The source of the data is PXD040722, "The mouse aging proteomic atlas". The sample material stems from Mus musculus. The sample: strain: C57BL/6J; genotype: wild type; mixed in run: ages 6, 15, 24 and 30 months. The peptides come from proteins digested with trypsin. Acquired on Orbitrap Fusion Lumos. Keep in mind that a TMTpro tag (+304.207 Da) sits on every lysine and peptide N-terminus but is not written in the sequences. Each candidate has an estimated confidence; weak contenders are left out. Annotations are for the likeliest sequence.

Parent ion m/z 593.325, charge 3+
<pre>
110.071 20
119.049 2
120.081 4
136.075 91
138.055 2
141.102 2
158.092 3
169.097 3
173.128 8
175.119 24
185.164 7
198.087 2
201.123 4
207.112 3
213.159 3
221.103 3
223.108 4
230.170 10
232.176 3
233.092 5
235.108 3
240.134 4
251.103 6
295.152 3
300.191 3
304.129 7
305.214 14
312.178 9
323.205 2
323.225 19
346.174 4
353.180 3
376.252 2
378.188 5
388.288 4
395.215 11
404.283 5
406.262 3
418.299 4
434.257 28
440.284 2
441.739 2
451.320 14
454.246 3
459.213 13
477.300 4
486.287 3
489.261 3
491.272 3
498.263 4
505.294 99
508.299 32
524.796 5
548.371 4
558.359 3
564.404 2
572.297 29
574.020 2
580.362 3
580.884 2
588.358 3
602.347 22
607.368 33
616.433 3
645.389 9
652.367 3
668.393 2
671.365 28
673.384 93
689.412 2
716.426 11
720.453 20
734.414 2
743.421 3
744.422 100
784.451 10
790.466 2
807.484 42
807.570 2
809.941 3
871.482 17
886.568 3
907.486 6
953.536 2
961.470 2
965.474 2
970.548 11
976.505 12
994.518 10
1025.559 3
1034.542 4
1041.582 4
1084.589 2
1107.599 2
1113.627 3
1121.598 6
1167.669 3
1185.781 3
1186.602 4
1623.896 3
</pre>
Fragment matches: 175.119 (y1 +R), 312.178 (y2 +H), 459.213 (y3 +M(ox)), 572.297 (y4 +I), 671.365 (y5 +V), 784.451 (y6 +L), 871.482 (y7 +S), 1034.542 (y8 +Y), 434.257 (b1 +E), 505.294 (b2 +A), 602.347 (b3 +P), 673.384 (b4 +A), 744.422 (b5 +A), 907.486 (b6 +Y), 994.518 (b7 +S), 1107.599 (b8 +L), 158.092 (y1-17), 295.152 (y2-17), 395.215 (y3-64), 508.299 (y4-64), 607.368 (y5-64), 720.453 (y6-64), 807.484 (y7-64), 970.548 (y8-64), 1041.582 (y9-64), 976.505 (b7-18), 406.262 (a1), 477.300 (a2), 645.389 (a4), 716.426 (a5), 141.102 (int AP-28), 169.097 (int AP), 173.128 (int SL-28), 185.164 (int LV-28), 201.123 (int SL), 207.112 (int AY-28), 213.159 (int LV), 223.108 (int YS-28), 233.092 (int YS-18), 235.108 (int AY), 240.134 (int APA), 251.103 (int YS), 300.191 (int SLV), 110.071 (imm(H)), 136.075 (imm(Y)), 305.214 (whole tag)
Likeliest peptide: EAPAAYSLVIM(ox)HR
Certainty: 0.99
Runners-up: none
Chemical formula: C73[13C]7H129N19[15N]2O22S
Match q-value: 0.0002
Taxon: Mus musculus
Precursor neutral mass: 1776.953 Da
Residues the ladder does not order: none